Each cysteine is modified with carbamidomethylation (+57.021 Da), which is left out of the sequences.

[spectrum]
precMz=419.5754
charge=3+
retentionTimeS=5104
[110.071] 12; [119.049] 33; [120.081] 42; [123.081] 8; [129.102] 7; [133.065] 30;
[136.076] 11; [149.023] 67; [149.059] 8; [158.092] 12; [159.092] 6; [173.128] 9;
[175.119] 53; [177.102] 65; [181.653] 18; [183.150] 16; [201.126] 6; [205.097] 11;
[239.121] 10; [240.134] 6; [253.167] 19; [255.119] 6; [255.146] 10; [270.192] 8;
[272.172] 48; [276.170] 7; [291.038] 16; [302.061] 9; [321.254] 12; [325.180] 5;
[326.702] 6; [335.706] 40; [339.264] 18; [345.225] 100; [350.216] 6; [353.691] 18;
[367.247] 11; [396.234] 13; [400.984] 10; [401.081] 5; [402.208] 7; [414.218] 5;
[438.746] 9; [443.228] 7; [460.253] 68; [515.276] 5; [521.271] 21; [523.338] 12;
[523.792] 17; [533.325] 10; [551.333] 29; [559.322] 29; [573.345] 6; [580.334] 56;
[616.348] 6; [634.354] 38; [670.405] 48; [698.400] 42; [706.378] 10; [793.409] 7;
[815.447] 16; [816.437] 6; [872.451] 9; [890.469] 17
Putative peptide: PLRPSFVDGLR
Probability correct: 99%
Not ruled out: none in contention
Monoisotopic mass: 1255.7037 Da | Bond coverage: 8 of 10 | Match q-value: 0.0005 | Source protein: Polyribonucleotide nucleotidyltransferase (pnp, P9WI57) | Observed mass: 1255.704 Da | Residues the ladder does not order: P4-S5, G9-L10
Peaks accounted for:
mz,ion
120.08,imm(F)
158.09,y1-NH3
175.12,y1
183.15,a2
270.19,y2-H2O
276.17,b5^2
345.23,y3
350.22,b3-NH3
367.25,b3
443.23,y4-NH3
460.25,y4
515.28,y9-NH3^2
523.34,a5
523.79,y9^2
533.33,b5-H2O
551.33,b5
559.32,y5
580.33,y10^2
670.41,a6
698.40,b6
890.47,y8

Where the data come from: Organism: Mycobacterium tuberculosis H37Rv. enzyme=trypsin. The experiment used Orbitrap Eclipse as its mass spectrometer.